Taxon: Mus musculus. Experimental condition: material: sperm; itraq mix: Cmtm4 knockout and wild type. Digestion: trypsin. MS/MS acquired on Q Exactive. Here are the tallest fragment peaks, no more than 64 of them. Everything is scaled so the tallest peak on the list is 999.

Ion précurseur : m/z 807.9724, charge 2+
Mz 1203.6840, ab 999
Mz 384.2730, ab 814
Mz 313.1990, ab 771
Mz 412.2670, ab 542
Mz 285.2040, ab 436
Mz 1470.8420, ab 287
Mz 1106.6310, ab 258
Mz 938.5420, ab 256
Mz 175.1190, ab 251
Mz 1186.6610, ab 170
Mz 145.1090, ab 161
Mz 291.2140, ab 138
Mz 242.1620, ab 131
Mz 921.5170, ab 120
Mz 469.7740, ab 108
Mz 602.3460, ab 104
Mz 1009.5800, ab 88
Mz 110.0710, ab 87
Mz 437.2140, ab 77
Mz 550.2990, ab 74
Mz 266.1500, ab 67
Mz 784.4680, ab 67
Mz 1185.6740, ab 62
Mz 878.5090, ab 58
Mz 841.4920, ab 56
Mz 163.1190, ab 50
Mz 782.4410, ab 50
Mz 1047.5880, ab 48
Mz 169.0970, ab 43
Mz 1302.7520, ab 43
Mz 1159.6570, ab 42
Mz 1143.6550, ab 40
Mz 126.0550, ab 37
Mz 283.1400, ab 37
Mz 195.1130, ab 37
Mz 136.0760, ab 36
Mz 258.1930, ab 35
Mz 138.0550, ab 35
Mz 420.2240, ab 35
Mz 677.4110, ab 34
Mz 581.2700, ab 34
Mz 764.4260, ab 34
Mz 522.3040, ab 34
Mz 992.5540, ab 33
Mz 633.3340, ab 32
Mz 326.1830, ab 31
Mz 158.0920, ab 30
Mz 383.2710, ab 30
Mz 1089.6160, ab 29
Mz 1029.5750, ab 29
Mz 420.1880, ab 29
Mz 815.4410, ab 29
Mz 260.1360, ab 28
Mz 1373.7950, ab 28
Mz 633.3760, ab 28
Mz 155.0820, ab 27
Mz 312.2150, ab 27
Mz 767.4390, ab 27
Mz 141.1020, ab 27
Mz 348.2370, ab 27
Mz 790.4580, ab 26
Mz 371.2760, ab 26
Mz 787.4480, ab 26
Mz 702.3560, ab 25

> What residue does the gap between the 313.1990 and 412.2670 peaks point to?
The residue mass of valine (V) is 99.0684, which matches the gap of 99.0680.

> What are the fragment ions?
175.12 = y1, 784.47 = y7, 841.49 = y8, 938.54 = y9, 469.77 = y9(2+), 1009.58 = y10, 1106.63 = y11, 1203.68 = y12, 602.35 = y12(2+), 1302.75 = y13, 1373.80 = y14, 242.16 = b1, 313.20 = b2, 412.27 = b3, 677.41 = b6, 158.09 = y1-NH3, 767.44 = y7-NH3, 921.52 = y9-NH3, 992.55 = y10-NH3, 1185.67 = y12-H2O, 1186.66 = y12-NH3, 285.20 = a2, 384.27 = a3, 141.10 = int. PA-CO, 155.08 = int. PG, 169.10 = int. PA, 195.11 = int. PP, 266.15 = int. PPA, 283.14 = int. PGQ, 420.22 = int. PPAPG, 437.21 = int. PGPGQ, 550.30 = int. PGPGQL, 145.11 = whole tag

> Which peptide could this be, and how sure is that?
- [+144.1021]-PAVPPAPGPGQLTLR	firm

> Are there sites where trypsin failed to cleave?
Zero missed sites.

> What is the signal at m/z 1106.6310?
m/z 1106.6310: y11, the last 11 residues (PAPGPGQLTLR), charge 1+.